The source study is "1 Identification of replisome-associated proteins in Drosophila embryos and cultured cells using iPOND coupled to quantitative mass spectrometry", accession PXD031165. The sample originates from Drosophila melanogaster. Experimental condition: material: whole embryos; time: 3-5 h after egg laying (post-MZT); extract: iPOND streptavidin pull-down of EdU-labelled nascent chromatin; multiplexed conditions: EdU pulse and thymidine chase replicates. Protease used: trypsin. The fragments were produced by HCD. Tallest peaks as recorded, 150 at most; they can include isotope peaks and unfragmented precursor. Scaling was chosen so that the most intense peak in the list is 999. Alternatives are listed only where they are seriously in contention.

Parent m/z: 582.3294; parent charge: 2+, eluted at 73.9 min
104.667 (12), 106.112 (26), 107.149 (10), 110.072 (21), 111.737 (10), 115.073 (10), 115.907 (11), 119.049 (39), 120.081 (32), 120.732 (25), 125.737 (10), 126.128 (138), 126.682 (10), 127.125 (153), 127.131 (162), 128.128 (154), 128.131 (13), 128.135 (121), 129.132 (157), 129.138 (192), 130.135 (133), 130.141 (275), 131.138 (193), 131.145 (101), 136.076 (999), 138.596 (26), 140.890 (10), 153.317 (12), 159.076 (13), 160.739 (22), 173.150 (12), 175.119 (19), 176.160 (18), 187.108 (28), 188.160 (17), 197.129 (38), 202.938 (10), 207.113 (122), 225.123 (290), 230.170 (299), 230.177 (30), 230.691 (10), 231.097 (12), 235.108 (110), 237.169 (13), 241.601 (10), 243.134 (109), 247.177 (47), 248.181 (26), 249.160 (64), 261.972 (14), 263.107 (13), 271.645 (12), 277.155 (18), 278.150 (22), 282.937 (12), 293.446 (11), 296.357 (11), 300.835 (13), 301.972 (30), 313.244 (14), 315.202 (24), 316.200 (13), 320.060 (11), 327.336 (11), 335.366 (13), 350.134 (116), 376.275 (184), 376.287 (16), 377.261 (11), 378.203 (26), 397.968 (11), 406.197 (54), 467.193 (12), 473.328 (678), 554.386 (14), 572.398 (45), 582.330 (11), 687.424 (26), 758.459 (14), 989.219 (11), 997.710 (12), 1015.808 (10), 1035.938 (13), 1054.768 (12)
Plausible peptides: {"(ac)-SIYADVPK(tmt)": 0.99}
Mods: acetylation on the N-terminus and a TMT 6/10/11-plex tag on K8; Theoretical neutral mass: 1162.6437 Da; Neutral mass: 1162.644 Da
Fragment assignments: Imm-Y at 136.08 | y2 at 473.33 | whole tag at 230.17 | b2-18 at 225.12 | reporter ion at 130.14 | reporter ion at 131.14 | reporter ion at 129.14 | y1 at 376.28 | reporter ion at 127.13 | reporter ion at 129.13 | reporter ion at 128.13 | reporter ion at 127.13 | reporter ion at 126.13 | reporter ion at 130.14 | internal-YA-28 at 207.11 | reporter ion at 128.14 | internal-YAD at 350.13 | internal-YA at 235.11 | b2 at 243.13 | reporter ion at 131.15 | internal-IY-28 at 249.16 | b3 at 406.20 | y3 at 572.40 | internal-VP at 197.13 | a3 at 378.20 | y4 at 687.42 | internal-IY at 277.16 | y3-18 at 554.39 | y5 at 758.46 | reporter ion at 128.13 | prec^2+ at 582.33